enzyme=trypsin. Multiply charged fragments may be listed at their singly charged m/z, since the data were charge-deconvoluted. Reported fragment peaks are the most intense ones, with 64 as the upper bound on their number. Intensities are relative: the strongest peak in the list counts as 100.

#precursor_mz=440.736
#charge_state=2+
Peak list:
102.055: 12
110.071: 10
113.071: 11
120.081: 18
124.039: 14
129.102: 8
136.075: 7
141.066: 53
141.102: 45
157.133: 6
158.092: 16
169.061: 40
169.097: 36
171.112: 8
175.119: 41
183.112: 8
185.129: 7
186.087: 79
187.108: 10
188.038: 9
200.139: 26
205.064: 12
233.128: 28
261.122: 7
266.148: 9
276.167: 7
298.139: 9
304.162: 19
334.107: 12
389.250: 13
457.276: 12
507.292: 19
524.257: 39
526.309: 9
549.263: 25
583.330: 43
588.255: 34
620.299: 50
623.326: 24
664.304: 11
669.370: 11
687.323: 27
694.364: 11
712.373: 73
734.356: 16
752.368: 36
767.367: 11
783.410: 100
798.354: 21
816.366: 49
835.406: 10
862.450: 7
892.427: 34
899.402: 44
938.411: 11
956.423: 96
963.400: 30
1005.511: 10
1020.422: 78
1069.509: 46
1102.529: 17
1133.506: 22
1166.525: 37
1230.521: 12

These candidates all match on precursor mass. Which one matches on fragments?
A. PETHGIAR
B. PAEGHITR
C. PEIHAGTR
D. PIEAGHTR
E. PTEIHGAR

Answer: B
The matched b and y ions number 2 for A, 9 for B, 3 for C, 3 for D and 2 for E.

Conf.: 99%
Assigned peaks:
175.12 → y1
276.17 → y2
389.25 → y3
526.31 → y4
583.33 → y5
712.37 → y6
783.41 → y7
169.10 → b2
298.14 → b3
158.09 → y1-NH3
694.36 → y6-H2O
141.10 → a2
102.06 → imm. E
110.07 → imm. H